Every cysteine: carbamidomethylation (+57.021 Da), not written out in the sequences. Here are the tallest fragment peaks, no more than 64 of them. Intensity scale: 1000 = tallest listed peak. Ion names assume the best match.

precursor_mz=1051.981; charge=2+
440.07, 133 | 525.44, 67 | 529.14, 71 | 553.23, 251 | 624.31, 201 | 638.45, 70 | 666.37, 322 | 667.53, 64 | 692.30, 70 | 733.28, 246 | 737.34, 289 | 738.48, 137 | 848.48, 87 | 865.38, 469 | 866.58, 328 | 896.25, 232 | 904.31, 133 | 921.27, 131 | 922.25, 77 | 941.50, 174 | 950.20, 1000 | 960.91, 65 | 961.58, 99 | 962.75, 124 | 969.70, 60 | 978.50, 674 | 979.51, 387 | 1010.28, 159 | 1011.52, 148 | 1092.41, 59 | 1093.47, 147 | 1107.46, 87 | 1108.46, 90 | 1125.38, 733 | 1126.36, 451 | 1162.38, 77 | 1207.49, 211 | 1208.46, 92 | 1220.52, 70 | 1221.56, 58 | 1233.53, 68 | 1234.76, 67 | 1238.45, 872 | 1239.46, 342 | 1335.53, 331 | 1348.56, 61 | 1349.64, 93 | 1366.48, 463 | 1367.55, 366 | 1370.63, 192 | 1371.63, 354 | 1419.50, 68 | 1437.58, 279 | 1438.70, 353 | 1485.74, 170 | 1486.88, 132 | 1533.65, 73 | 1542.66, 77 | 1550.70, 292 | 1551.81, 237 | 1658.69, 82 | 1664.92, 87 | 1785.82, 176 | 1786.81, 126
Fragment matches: {"y7": 733.28, "y8": 896.25, "y9": 1010.28, "y10": 1125.38, "y11": 1238.45, "y12": 1366.48, "y13": 1437.58, "y14": 1550.70, "b3": 440.07, "b4": 553.23, "b5": 666.37, "b6": 737.34, "b7": 865.38, "b8": 978.50, "b9": 1093.47, "b10": 1207.49, "b11": 1370.63, "b12": 1485.74, "b13": 1542.66, "b15": 1785.82, "y10-H2O": 1107.46, "y10-NH3": 1108.46, "y11-H2O": 1220.52, "y12-H2O": 1348.56, "y13-H2O": 1419.50, "y14-NH3": 1533.65, "b7-NH3": 848.48, "a5": 638.45, "b5 isotope": 667.53, "b6 isotope": 738.48, "b7 isotope": 866.58, "b8 isotope": 979.51, "y10 isotope": 1126.36, "b10 isotope": 1208.46, "y11-H2O isotope": 1221.56, "y11 isotope": 1239.46, "y12 isotope": 1367.55, "b12 isotope": 1486.88, "y14 isotope": 1551.81, "b15 isotope": 1786.81}
Hits: {"YEFILAQIDNYDGDQLGE": "99%"}
Monoisotopic mass: 2101.9480 Da; Explained intensity: 71%; Bond coverage: 12 of 17; Source protein: Putative glycine--tRNA ligase (grs1, Q10179); Position in protein: 161-178; Organism: Schizosaccharomyces pombe; Measured neutral mass: 2101.947 Da; Order taken from the database: Y1-F3, D14-Q15, L16-E18

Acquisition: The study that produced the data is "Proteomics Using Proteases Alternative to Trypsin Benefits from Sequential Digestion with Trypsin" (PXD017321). Sample from Schizosaccharomyces pombe OY26. The study compares proteases alternative to trypsin (elastase, AspN, GluC, chymotrypsin, proteinase K), alone or in sequential digestion with trypsin, for protein identification and sequence coverage in fission yeast whole cell lysates. The runs deposited here are replicate digests of one lysate with AspN or GluC. Sample details: strain: oy26; material: whole cell lysate; extract: in-gel digest with GluC. The sample was digested using Glu-C. The mass spectrometer used was LTQ Orbitrap Elite, with CID as the fragmentation method. Fragment m/z values are accurate only to about 0.5.